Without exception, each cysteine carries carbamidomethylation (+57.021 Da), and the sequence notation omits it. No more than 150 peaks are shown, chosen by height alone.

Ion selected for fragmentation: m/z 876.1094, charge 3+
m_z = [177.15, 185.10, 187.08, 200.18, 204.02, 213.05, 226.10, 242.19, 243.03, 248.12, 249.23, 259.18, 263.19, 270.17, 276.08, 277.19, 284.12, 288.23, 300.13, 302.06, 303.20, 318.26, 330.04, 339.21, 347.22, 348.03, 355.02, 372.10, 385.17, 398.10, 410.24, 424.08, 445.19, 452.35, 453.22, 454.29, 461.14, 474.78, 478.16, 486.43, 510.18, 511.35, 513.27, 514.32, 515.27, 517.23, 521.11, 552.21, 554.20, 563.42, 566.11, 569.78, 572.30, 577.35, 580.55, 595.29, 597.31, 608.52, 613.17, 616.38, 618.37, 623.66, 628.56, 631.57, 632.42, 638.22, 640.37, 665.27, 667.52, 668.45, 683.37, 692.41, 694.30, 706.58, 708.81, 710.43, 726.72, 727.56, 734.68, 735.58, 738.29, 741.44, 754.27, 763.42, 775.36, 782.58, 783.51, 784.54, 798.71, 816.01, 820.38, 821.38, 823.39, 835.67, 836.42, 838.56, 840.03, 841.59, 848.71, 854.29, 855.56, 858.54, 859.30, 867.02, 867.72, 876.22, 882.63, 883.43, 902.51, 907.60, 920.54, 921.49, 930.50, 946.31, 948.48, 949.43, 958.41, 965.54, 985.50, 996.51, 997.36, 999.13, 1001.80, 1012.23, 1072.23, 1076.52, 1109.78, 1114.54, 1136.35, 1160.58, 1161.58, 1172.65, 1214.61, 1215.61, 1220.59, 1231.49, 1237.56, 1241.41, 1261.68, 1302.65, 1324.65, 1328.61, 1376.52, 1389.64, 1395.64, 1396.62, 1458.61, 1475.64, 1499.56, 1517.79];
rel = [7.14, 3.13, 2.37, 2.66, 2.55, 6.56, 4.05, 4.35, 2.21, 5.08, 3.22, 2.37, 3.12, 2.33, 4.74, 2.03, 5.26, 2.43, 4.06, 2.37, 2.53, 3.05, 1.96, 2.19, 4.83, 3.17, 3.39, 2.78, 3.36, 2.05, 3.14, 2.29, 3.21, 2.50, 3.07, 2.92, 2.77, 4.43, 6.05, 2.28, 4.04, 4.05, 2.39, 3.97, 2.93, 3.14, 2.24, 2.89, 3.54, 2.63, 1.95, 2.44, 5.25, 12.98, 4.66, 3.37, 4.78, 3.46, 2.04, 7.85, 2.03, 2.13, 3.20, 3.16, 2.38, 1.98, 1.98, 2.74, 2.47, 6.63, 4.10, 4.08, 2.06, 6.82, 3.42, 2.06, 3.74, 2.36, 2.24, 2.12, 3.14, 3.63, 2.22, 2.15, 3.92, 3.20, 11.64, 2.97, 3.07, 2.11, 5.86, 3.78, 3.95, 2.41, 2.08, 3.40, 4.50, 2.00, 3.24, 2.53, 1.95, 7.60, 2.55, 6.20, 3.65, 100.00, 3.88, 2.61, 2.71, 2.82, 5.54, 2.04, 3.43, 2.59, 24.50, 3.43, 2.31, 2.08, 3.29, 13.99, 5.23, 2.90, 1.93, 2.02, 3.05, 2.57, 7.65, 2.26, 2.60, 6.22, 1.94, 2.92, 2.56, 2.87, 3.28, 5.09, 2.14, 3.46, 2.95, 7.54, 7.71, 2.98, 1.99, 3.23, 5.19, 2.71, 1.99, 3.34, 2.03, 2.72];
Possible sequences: {"R[+10.0083]PDVVENQPDAASQLNVDASGNLAK[+8.0142]": 0.99}
Precursor mass error: -1.9 ppm
Share of listed intensity explained: 29%
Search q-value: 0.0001
Neutral mass: 2625.306 Da
Order not fixed by the main ion series: R1-V4, E6-N7, P9-D10, A24-K25
Peak annotations:
y2	226.10
y3	339.21
y4	453.22
b4	478.16
y5	510.18
b5	577.35
y6	597.31
b11(2+)	616.38
y7	668.45
y8	783.51
y8+i	784.54
b15(2+)	816.01
b7	820.38
b7+i	821.38
y17(2+)	840.03
y9	882.63
b8-H2O	930.50
b8	948.48
b8+i	949.43
y10	996.51
y10+i	997.36
y11	1109.78
b10	1160.58
b10+i	1161.58
b11	1231.49
y12	1237.56
b12	1302.65
y13	1324.65
b13	1389.64
y14	1395.64
y14+i	1396.62
b14	1517.79

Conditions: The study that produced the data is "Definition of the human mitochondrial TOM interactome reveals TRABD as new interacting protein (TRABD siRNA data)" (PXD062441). Material from Homo sapiens was analysed. The sample: strain: HEK293 Flp-In T-REx; material: whole cell lysate; medium: SILAC DMEM high glucose with 10% dialyzed FBS; time: 72 h after siRNA transfection; silac mix: TRABD siRNA versus non-targeting siRNA. Protease used: trypsin. Spectra were acquired by HCD fragmentation; the instrument was Orbitrap Ascend. Fragments were measured at unit resolution, so match them within 0.5 m/z.